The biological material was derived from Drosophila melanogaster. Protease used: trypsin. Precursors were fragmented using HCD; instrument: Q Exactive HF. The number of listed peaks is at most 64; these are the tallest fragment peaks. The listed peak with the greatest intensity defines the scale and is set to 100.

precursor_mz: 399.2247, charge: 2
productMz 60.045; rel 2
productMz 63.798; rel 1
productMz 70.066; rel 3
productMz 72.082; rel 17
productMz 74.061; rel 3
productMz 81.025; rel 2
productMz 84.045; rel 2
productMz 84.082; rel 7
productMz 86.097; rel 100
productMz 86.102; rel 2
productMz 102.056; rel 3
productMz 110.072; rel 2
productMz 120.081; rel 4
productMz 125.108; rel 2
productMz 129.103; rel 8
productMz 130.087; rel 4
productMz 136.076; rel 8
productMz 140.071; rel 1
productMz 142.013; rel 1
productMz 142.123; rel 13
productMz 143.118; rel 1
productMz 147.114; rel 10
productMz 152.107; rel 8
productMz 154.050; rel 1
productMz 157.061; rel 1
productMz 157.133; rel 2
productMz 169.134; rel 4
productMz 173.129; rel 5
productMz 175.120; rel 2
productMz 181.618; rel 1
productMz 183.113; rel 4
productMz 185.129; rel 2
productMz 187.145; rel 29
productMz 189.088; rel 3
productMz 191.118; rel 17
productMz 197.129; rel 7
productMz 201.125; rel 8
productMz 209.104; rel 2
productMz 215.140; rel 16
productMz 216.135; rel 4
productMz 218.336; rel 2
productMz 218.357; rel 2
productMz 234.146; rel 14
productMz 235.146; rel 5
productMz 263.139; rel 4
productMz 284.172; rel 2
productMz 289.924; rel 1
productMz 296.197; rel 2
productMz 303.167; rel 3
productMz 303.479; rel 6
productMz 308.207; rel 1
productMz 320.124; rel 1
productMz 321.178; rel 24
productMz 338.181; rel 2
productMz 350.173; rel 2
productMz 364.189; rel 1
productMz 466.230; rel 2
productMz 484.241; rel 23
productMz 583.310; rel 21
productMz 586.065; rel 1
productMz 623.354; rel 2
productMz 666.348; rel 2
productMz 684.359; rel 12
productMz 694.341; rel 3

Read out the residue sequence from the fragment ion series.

The neutral mass of the precursor (m/z 399.2247, 2+) is 796.435 Da.

y series, C-terminal end first, starting from the mass of water plus a proton (19.018):
y1 147.114: +128.096 = K
y2 234.146: +87.032 = S
y3 321.178: +87.032 = S
y4 484.241: +163.063 = Y
y5 583.310: +99.069 = V
y6 684.359: +101.049 = T
MH+ exceeds the last y ion by 113.08, corresponding to L/I

The peptide comes out as LTVYSSK, calculated mass 796.433 Da. Telling L from I takes more than these masses.

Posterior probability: 99%
Fragment ions:
86.097 immonium L/I
187.145 a_2
321.178 y_3
484.241 y_4
583.310 y_5
72.082 immonium V
215.140 b_2
234.146 y_2
684.359 y_6
147.114 y_1
136.076 immonium Y
201.125 int(TV)
129.103 y_1-18
197.129 b_2-18
84.082 immonium K-17
173.129 int(TV-28)
235.146 int(VY-28)
130.087 y_1-17
263.139 int(VY)
183.113 int(TV-18)
216.135 y_2-18
303.167 y_3-18
74.061 immonium T
60.045 immonium S
466.230 y_4-18
350.173 int(VYS)
666.348 y_6-18
296.197 b_3-18
364.189 int(TVY)